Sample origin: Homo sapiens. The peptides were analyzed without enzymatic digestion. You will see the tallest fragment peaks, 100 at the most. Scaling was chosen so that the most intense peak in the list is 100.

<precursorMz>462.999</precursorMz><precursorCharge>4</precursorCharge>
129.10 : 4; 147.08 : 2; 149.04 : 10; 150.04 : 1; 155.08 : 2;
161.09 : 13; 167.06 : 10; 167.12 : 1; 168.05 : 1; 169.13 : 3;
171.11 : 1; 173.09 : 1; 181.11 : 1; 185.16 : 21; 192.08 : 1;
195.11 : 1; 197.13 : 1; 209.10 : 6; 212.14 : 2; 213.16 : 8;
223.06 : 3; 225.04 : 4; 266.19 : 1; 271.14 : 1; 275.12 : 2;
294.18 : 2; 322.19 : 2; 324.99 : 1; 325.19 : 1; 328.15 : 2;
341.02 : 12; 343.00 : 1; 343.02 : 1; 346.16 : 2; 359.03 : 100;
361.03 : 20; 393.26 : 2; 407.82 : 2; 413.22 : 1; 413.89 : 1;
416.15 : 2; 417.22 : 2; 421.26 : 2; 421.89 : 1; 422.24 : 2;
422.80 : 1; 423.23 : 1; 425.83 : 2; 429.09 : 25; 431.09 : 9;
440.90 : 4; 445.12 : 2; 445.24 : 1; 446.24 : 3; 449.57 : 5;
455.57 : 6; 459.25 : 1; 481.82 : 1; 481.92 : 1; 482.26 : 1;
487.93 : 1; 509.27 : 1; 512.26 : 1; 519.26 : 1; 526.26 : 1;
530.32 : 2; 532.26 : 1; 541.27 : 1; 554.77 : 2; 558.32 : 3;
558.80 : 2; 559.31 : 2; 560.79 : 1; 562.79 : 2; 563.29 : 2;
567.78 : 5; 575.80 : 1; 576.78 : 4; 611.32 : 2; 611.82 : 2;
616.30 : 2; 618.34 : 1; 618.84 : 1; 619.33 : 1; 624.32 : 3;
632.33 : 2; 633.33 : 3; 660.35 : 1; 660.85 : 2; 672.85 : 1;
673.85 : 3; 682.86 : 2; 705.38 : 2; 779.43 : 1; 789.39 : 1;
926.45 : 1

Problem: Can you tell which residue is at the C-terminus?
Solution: Alanine (A)

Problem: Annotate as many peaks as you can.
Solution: 161.09 -> y2, 213.16 -> b2, 421.26 -> b4, 558.32 -> b5, 705.38 -> b6, 423.23 -> b11+++, 682.86 -> b12++, 455.57 -> b12+++, 487.93 -> b13+++, 271.14 -> y3-H2O, 266.19 -> b3-H2O, 673.85 -> b12-H2O++, 185.16 -> a2, 393.26 -> a4, 530.32 -> a5

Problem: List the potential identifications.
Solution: VLAHHFGKEFTPPVQAA
Reliability: very high
Competing matches: none close